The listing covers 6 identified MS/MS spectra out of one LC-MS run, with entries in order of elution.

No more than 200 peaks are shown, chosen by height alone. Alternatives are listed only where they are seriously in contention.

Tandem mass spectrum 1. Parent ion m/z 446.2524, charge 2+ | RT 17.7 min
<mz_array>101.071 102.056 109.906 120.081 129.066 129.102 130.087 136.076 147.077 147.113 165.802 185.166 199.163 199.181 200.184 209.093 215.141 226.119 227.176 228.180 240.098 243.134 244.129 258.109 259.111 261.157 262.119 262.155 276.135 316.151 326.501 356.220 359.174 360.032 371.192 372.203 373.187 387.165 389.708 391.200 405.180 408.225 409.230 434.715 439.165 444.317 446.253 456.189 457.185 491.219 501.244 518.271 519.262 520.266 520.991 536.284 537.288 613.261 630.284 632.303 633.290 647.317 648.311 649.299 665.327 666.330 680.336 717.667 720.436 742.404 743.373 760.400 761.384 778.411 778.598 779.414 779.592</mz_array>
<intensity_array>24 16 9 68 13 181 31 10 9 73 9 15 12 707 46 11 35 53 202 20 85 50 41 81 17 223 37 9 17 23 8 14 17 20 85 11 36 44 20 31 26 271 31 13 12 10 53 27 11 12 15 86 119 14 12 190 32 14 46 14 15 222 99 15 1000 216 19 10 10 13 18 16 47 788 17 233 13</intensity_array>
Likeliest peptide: ILEQFNK (0.99)
Protein's organism: Methanococcus maripaludis; Observed mass: 890.490 Da
Fragment ions: immonium Q 101.071, immonium E 102.056, immonium F 120.081, y1-18 129.102, y1-17 130.087, y1 147.113, a2 199.181, a2+i 200.184, int LE-28 215.141, b2 227.176, b2+i 228.180, int EQ-18 240.098, int LE 243.134, y2-17 244.129, int EQ 258.109, int EQ+i 259.111, y2 261.157, int FN 262.119, int QF 276.135, b3 356.220, int LEQ 371.192, int EQF-18 387.165, y6^2 389.708, y3-17 391.200, int EQF 405.180, y3 408.225, y3+i 409.230, precursor^2 446.253, y4-18 518.271, y4-17 519.262, y4-17+i 520.266, y4 536.284, y4+i 537.288, y5-18 647.317, y5 665.327, y5+i 666.330, y6-18 760.400, y6-17 761.384, y6 778.411, y6+i 779.414

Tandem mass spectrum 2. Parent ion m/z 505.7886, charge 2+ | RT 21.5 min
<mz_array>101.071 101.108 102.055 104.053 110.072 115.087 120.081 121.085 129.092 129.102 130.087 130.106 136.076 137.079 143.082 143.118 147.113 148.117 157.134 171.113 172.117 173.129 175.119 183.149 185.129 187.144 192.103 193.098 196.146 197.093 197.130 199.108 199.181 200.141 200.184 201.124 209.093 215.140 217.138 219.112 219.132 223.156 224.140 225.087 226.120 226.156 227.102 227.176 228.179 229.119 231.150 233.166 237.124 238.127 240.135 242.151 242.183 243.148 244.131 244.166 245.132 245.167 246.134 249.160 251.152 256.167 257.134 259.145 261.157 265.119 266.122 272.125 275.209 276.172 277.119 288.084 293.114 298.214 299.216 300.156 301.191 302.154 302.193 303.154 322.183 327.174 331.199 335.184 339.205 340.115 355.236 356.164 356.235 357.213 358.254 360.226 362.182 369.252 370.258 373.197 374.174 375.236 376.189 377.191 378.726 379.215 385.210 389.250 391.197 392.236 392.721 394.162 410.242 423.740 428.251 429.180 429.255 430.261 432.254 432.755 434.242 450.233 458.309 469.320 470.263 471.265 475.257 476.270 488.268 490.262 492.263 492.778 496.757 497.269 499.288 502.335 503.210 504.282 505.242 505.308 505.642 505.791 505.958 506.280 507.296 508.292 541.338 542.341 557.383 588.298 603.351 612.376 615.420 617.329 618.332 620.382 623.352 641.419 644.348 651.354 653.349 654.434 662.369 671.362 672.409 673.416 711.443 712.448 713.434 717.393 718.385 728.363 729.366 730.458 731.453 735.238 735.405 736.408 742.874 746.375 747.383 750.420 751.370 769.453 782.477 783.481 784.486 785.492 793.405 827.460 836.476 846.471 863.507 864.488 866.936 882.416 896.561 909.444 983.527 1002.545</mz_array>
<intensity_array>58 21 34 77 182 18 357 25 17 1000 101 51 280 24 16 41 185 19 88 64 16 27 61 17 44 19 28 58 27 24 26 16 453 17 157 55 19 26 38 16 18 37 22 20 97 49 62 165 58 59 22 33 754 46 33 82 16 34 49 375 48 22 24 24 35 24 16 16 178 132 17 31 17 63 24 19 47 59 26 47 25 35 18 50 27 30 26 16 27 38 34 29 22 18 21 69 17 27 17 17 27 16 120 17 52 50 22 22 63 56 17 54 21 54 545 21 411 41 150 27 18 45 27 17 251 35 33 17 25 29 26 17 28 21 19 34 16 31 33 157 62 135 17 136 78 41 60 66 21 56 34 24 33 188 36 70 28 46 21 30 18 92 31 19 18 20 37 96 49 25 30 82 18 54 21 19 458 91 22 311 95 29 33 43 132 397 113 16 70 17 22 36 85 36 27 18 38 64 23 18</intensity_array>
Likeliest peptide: FKDLFVNK (0.99)
Protein's organism: Methanococcus maripaludis; Observed mass: 1009.563 Da
Fragment ions: immonium K 101.108, immonium F 120.081, immonium F+i 121.085, y1-18 129.102, y1-17 130.087, y1-18+i 130.106, y1 147.113, y1+i 148.117, y2-18 243.148, y2-17 244.131, b2-17 259.145, y2 261.157, b2 276.172, y3 360.226, b3-17 374.174, b3 391.197, y7-17^2 423.740, y7^2 432.254, y7^2+i 432.755, y4-17 490.262, precursor-17^2 497.269, precursor^2 505.791, y5-17 603.351, y5 620.382, b5 651.354, y6-18 717.393, y6-17 718.385, y6 735.405, y6+i 736.408, b6 750.420, y7-17 846.471, y7 863.507
Likely also present: IIAAVIPPSK, 2+, precursor 504.83. Ions: b2 227.176, b3 298.214, y3 331.199, b4 369.252, y4 428.251, y5 541.338, y7 711.443, y8 782.477

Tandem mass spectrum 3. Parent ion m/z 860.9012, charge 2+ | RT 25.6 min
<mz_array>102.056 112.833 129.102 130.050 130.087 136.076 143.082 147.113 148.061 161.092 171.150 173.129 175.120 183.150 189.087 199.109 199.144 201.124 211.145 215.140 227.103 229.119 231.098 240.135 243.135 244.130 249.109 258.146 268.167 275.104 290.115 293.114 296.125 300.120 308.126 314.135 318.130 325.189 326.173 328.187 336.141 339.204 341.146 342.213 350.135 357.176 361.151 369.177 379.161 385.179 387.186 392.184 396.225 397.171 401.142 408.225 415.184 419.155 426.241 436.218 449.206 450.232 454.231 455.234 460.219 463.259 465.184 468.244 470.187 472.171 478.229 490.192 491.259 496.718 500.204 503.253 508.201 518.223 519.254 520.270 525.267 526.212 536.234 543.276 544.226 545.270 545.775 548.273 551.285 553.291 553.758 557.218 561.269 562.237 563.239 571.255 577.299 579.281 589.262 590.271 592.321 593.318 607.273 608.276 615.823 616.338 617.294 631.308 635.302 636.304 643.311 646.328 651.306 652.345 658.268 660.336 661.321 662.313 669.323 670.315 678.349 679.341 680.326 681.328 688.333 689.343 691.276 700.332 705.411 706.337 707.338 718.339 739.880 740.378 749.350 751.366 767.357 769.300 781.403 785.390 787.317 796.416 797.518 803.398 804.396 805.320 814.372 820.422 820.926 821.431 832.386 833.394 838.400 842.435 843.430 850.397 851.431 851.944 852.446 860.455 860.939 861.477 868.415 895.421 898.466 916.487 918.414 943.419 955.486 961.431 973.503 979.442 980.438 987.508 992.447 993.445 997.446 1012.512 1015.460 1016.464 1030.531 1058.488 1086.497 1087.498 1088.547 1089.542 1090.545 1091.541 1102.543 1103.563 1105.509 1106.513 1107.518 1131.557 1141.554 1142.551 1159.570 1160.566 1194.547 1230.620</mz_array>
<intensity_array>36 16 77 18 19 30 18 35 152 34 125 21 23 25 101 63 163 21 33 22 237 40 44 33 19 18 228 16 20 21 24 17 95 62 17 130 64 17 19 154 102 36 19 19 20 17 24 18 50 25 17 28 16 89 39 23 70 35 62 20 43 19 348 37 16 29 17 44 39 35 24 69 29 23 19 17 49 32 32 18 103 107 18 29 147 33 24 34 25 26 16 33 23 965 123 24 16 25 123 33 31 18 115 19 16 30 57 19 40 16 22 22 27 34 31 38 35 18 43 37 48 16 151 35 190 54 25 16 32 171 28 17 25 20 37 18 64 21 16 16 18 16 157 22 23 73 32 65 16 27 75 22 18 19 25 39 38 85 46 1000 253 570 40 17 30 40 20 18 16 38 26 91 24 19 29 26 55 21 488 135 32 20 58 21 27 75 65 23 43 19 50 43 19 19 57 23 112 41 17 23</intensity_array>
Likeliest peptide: VVEYGSAPLGGEPESTE (0.99)
Protein's organism: Methanococcus maripaludis; Observed mass: 1719.788 Da
Fragment ions: immonium E 102.056, y1-18 130.050, immonium Y 136.076, y1 148.061, int ST-28 161.092, a2 171.150, int PL-28 183.150, int ST 189.087, int EP-28 199.109, b2 199.144, int VE-28 201.124, int PL 211.145, int EP 227.103, int VE 229.119, y2-18 231.098, y2 249.109, int PLG 268.167, int EY-18 275.104, int YGS-18 290.115, int EY 293.114, int PES-18 296.125, int YGS 308.126, int PES 314.135, y3-18 318.130, int PLGG 325.189, b3 328.187, y3 336.141, int APLG 339.204, int GGEP 341.146, int EYG 350.135, int LGGE 357.176, int YGSA 379.161, int VEY 392.184, int PEST 415.184, int VEYG 449.206, int PLGGE 454.231, int PLGGE+i 455.234, y4 465.184, y5-18 544.226, b5 548.273, int PLGGEP 551.285, y5 562.237, y5+i 563.239, b6-18 617.294, b6 635.302, b6+i 636.304, a7 678.349, b7-18 688.333, y6 691.276, b7 706.337, b7+i 707.338, b8-18 785.390, y8-18 787.317, b8 803.398, b8+i 804.396, y8 805.320, b9-18 898.466, b9 916.487, y9 918.414, b10-18 955.486, b10 973.503, y10-18 997.446, b11-18 1012.512, y10 1015.460, y10+i 1016.464, b11 1030.531, y11 1086.497, y11+i 1087.498, b12-18 1141.554, b12-18+i 1142.551, b12 1159.570, b12+i 1160.566

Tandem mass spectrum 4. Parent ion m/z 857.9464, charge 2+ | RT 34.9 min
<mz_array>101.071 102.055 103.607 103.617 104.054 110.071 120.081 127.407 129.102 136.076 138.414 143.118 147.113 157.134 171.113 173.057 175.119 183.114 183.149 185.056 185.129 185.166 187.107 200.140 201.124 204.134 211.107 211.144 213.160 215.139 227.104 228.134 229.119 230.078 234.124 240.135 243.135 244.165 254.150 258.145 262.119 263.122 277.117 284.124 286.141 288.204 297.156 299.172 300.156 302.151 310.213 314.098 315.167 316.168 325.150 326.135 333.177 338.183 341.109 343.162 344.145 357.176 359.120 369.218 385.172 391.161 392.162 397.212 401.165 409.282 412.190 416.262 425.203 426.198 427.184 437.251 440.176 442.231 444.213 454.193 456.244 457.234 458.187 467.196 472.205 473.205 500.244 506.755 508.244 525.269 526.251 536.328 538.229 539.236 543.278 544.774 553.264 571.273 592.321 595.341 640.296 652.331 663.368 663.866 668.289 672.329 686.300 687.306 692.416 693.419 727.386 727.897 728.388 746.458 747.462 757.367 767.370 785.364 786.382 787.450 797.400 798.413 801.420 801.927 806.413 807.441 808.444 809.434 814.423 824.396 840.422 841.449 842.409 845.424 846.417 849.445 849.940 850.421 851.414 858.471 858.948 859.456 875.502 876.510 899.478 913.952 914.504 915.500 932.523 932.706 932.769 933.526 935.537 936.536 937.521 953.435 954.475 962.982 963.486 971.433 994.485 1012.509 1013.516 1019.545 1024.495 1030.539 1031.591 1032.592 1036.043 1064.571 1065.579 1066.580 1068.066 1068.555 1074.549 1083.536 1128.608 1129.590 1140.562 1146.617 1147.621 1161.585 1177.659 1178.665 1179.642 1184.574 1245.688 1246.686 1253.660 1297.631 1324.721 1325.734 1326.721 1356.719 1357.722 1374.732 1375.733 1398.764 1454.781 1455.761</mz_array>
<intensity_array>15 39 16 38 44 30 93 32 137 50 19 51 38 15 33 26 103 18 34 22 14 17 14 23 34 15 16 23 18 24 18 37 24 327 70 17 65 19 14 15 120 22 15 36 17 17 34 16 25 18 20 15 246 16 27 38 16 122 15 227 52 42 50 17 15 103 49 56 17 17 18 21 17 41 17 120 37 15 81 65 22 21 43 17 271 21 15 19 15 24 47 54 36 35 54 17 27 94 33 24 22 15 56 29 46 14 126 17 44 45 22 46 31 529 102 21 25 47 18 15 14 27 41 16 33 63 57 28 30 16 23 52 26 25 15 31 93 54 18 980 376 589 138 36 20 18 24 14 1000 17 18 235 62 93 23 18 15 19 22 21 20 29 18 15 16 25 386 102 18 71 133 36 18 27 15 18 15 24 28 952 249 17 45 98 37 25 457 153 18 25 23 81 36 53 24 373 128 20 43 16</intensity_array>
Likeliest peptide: NFEFLEKDYIQIR (0.90)
Protein's organism: Methanococcus maripaludis; Observed mass: 1713.878 Da
Fragment ions: immonium Q 101.071, immonium E 102.055, immonium F 120.081, immonium Y 136.076, y1 175.119, a2 234.124, b2 262.119, b2+i 263.122, y2 288.204, b3 391.161, b3+i 392.162, y3 416.262, b4 538.229, y5 692.416, y11^2 727.386, y6 807.441, y6+i 808.444, precursor-17^2 849.445, y7 935.537, y8 1064.571, y9 1177.659, y10 1324.721
Likely also present: DGGIEVDVGEPIVVYR, 2+, precursor 858.94. Ions: b2 173.057, b3 230.078, y2 338.183, b4 343.162, y3 437.251, b5 472.205, b6 571.273, b7 686.300, y6 746.458, b8 785.364, y7 875.502, y8 932.523, b10 971.433, y9 1031.591, y10 1146.617, y11 1245.688, y12 1374.732

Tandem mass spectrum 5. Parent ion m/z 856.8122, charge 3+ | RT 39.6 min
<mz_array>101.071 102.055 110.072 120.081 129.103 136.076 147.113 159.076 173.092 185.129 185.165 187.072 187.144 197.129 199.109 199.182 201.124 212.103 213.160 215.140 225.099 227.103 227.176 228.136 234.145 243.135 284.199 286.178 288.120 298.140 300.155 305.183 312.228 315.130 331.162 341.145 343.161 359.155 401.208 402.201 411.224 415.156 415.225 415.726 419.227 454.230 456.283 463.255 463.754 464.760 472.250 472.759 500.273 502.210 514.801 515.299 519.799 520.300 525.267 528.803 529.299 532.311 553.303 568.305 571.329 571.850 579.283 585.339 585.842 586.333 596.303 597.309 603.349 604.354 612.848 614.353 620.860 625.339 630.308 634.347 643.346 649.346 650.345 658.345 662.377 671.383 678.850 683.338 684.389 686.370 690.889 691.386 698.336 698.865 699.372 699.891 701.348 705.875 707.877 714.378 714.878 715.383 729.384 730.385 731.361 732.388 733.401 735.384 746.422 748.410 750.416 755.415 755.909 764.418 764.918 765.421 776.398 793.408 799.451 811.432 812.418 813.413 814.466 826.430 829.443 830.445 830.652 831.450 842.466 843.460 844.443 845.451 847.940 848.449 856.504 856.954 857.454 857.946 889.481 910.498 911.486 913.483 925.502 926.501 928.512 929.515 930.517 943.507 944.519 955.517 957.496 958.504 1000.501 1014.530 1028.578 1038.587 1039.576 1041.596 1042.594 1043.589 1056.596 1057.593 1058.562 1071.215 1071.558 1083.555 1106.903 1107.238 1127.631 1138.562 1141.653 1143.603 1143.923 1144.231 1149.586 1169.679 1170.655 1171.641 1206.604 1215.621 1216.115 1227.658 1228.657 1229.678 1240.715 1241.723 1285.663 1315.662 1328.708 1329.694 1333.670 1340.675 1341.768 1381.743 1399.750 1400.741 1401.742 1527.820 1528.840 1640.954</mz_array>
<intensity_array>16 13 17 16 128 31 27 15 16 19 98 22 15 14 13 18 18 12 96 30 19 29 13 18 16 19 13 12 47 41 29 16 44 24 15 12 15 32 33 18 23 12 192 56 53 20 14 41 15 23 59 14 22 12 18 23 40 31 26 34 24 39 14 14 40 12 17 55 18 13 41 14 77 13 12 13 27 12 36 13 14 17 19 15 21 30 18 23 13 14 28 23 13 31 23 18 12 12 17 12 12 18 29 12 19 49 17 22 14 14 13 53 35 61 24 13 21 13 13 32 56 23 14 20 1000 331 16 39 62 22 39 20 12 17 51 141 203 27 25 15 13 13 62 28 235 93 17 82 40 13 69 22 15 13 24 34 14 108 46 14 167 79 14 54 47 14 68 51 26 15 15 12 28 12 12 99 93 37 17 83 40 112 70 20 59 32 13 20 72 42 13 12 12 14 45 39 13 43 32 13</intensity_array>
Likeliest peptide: VLKDGTDITLIATGELVPEALNASK (0.99)
Protein's organism: Methanococcus maripaludis; Observed mass: 2567.415 Da
Fragment ions: immonium E 102.055, y1-18 129.103, y1 147.113, int GT 159.076, int AT 173.092, int IA 185.129, a2 185.165, int GE 187.072, int IT-28 187.144, int VP 197.129, int PE-28 199.109, int LI-28 199.182, b2 213.160, int IT 215.140, int PE 227.103, int LI 227.176, int LN 228.136, y2 234.145, int EL 243.135, int IAT 286.178, int TGE 288.120, int PEA 298.140, int GEL 300.155, y3 305.183, int ATGE 359.155, y4-17 402.201, int PEAL 411.224, y8^2 415.225, y8^2+i 415.726, y4 419.227, b4 456.283, b9-18^2 463.255, b9-18^2+i 463.754, y9^2 464.760, b10-18^2 519.799, b10-18^2+i 520.300, int PEALN 525.267, b10^2 528.803, b10^2+i 529.299, y5 532.311, b11^2 585.339, b11^2+i 585.842, int PEALNA 596.303, int PEALNA+i 597.309, y6 603.349, y6+i 604.354, b6 614.353, b12^2 620.860, b13-18^2 662.377, b13^2 671.383, b14-18^2 690.889, b14-18^2+i 691.386, b14^2 699.891, y7-18 714.378, b7 729.384, b7+i 730.385, y7 732.388, y15-17^2 748.410, b15-18^2 755.415, b15^2 764.418, b15^2+i 764.918, b15^2+2i 765.421, y8-18 811.432, y8-17 812.418, a8 814.466, y8 829.443, y8+i 830.445, y8+2i 831.450, b8 842.466, y9-18 910.498, y9-17 911.486, b9-18 925.502, b9-18+i 926.501, y9 928.512, y9+i 929.515, y9+2i 930.517, b9 943.507, b10-18 1038.587, b10-17 1039.576, y10 1041.596, y10+i 1042.594, y10+2i 1043.589, b10 1056.596, b10+i 1057.593, b11 1169.679, y12 1227.658, y12+i 1228.657, b12 1240.715, b12+i 1241.723, y13 1328.708, b13 1341.768, y14 1399.750, b15 1527.820

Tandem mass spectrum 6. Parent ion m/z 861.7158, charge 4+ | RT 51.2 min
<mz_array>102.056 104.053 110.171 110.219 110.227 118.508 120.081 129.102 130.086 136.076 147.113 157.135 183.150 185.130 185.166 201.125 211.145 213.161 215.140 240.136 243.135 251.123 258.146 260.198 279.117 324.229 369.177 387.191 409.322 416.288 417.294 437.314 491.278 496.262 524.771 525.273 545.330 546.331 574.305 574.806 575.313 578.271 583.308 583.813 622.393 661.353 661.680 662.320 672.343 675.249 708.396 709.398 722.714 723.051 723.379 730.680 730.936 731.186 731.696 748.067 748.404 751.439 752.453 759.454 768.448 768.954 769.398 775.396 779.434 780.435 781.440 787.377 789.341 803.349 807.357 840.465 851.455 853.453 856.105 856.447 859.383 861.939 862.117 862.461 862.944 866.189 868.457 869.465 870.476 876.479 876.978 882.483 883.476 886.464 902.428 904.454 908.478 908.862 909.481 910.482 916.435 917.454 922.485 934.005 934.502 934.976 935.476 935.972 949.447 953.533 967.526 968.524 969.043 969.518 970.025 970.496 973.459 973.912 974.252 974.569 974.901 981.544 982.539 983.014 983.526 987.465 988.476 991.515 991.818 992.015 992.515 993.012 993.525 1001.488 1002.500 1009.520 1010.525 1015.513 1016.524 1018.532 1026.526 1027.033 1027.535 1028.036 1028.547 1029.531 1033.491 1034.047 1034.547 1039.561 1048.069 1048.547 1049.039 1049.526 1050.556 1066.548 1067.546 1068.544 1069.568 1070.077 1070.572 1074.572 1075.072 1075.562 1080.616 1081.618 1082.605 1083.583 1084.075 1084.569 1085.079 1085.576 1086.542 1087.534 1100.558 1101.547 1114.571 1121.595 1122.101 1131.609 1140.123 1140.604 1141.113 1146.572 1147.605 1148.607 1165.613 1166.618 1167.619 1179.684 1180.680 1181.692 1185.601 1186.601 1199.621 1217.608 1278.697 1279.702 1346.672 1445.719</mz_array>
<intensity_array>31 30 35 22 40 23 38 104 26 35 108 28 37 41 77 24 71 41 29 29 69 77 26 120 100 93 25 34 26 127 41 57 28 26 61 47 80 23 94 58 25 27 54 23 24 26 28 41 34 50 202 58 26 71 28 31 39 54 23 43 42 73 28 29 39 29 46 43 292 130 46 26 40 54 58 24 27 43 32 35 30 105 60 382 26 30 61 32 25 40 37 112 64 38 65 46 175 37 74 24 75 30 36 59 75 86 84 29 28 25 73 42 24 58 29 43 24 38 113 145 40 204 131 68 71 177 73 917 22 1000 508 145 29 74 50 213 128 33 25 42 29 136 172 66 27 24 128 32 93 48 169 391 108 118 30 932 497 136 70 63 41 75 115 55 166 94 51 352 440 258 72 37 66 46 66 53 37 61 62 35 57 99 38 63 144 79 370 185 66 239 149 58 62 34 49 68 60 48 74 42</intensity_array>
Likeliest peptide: IPLLGQEMVVVKLDTDDDLAIVGTEAYEGVIK (0.99)
Protein's organism: Methanococcus maripaludis; Observed mass: 3442.834 Da
Fragment ions: immonium E 102.056, immonium M 104.053, y1-18 129.102, y1-17 130.086, immonium Y 136.076, y1 147.113, int LA-28 157.135, a2 183.150, int LA 185.130, int IV-28 185.166, b2 211.145, int IV 213.161, int VGT-18 240.136, int VGT 258.146, y2 260.198, b3 324.229, int VGTE 387.191, a4 409.322, y4 416.288, y4+i 417.294, b4 437.314, y9-18^2 496.262, y10-18^2 524.771, y10-18^2+i 525.273, y5 545.330, y5+i 546.331, y11-18^2 574.305, y11-18^2+i 574.806, y11-18^2+2i 575.313, y11^2 583.308, y11^2+i 583.813, b6 622.393, y6 708.396, y6+i 709.398, b7 751.439, b14-18^2 759.454, b14^2 768.448, b14^2+i 768.954, y7 779.434, y7+i 780.435, y7+2i 781.440, b16^2 876.479, b16^2+i 876.978, b8 882.483, y17^2 904.454, y8 908.478, y8+i 909.481, y8+2i 910.482, b17^2 934.005, b17^2+i 934.502, b9 981.544, b9+i 982.539, b18^2 991.515, b18^2+i 992.015, b18^2+2i 992.515, b18^2+3i 993.012, y9 1009.520, y9+i 1010.525, b19^2 1048.069, y10-18 1048.547, y10-17 1049.526, y10 1066.548, y10+i 1067.546, y10+2i 1068.544, b20-18^2 1074.572, b20-17^2 1075.072, b10 1080.616, b10+i 1081.618, b20^2 1083.583, b21-17^2 1131.609, b21^2 1140.123, y11-18 1147.605, y11-18+i 1148.607, y11 1165.613, y11+i 1166.618, y11+2i 1167.619, b11 1179.684, b11+i 1180.680, b11+2i 1181.692, y12 1278.697, y12+i 1279.702

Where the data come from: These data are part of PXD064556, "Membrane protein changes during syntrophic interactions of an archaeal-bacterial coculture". Species in the dataset: Nitratidesulfovibrio vulgaris str. Hildenborough and Methanococcus maripaludis S2. The proteins underwent trypsin digestion. Instrument used: Orbitrap Exploris 480. Fragmentation used: HCD.